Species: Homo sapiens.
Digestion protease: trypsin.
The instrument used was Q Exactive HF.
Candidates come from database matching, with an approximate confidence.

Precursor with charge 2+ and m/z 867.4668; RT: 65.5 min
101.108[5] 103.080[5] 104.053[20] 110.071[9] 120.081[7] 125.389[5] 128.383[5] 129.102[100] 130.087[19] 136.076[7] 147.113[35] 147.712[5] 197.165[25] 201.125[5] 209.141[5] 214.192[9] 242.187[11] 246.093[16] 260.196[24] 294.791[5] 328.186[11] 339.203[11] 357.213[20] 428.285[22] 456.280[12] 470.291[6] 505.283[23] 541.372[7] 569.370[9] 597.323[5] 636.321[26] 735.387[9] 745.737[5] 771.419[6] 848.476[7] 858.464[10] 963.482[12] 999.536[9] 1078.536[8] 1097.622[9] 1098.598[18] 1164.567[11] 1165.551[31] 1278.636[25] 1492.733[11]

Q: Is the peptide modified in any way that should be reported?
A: Yes - deamidation on N7.

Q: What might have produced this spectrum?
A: KLDVLSN[Deamidated]DLVMNMLK [99%]

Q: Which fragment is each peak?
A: 129.10 = y1-H2O, 147.11 = y1, 1165.55 = y10, 636.32 = y5, 1278.64 = y11, 260.20 = y2, 505.28 = y4, 428.29 = a4, 357.21 = b3, 104.05 = Imm-M, 130.09 = y1-NH3, 1098.60 = b10, 456.28 = b4, 963.48 = y8, 339.20 = b3-H2O, 242.19 = b2, 328.19 = int LDV, 1492.73 = y13, 858.46 = precursor-H2O 2+, 735.39 = y6, 569.37 = b5, 214.19 = a2, 999.54 = b9, 1078.54 = y9, 848.48 = y7, 541.37 = a5, 771.42 = b7, 201.13 = int LS, 101.11 = a1

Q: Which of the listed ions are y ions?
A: y1, y2, y4, y5, y6, y7, y8, y9, y10, y11 and y13.

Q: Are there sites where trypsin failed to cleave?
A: Cleavage did not occur after K1; the total is 1.